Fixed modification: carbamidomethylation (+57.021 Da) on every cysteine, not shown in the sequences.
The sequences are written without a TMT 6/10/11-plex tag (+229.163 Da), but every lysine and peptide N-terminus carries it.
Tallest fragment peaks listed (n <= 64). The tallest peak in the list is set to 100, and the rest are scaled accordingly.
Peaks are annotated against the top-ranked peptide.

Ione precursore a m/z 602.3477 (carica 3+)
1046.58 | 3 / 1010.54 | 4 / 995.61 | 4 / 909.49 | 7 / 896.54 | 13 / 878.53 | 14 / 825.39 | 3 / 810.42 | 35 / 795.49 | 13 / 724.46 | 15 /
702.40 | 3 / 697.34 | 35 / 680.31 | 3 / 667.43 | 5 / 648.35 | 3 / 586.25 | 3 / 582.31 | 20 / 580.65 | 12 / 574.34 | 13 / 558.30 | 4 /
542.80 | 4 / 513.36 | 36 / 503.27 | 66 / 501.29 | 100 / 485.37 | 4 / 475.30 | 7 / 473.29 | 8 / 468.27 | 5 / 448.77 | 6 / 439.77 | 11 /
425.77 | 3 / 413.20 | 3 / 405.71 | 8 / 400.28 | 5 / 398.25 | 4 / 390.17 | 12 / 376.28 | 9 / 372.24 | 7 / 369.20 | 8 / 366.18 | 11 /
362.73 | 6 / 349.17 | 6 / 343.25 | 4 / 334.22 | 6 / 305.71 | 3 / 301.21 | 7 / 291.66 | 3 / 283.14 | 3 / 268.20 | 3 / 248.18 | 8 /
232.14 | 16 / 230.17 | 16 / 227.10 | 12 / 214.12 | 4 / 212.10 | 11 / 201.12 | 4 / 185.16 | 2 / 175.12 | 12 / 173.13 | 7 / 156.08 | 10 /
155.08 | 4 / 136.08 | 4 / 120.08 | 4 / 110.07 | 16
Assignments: 175.12 (y1) | 232.14 (y2) | 369.20 (y3) | 468.27 (y4) | 582.31 (y5) | 291.66 (y5^2) | 697.34 (y6) | 349.17 (y6^2) | 810.42 (y7) | 405.71 (y7^2) | 909.49 (y8) | 1010.54 (y9) | 343.25 (b1) | 400.28 (b2) | 513.36 (b3) | 667.43 (b5) | 724.46 (b6) | 795.49 (b7) | 896.54 (b8) | 995.61 (b9) | 680.31 (y6-NH3) | 878.53 (b8-H2O) | 485.37 (a3) | 155.08 (internal-PG) | 173.13 (internal-TV-CO) | 201.12 (internal-TV) | 212.10 (internal-PGG) | 214.12 (internal-NV) | 283.14 (internal-PGGA) | 110.07 (immonium H) | 230.17 (cleaved tag)
Rank 1: LGLPGGATVLDNVHGR
Confidence: 99%
Not ruled out: none found
Modified residues: only the fixed ones
Molecular formula: C76[13C]4H134N23[15N]O23
Theoretical neutral mass: 1804.0158 Da
Precursor mass error: +3.0 ppm
Matched intensity: 49%
Bond coverage: 14 of 15
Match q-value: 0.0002
Protein: Phosphoenolpyruvate carboxykinase (DQK91_13085, A0A6P1ZIC4)
Residues: 66-81
Species: Oceanidesulfovibrio marinus
Residues whose order the peaks leave open: P4-G5

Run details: The sample originates from Oceanidesulfovibrio marinus. Sample conditions: run type: fraction series; strain: CS1; material: cells. Digestion of the proteins employed trypsin. Which instrument and fragmentation? Q Exactive Plus and HCD.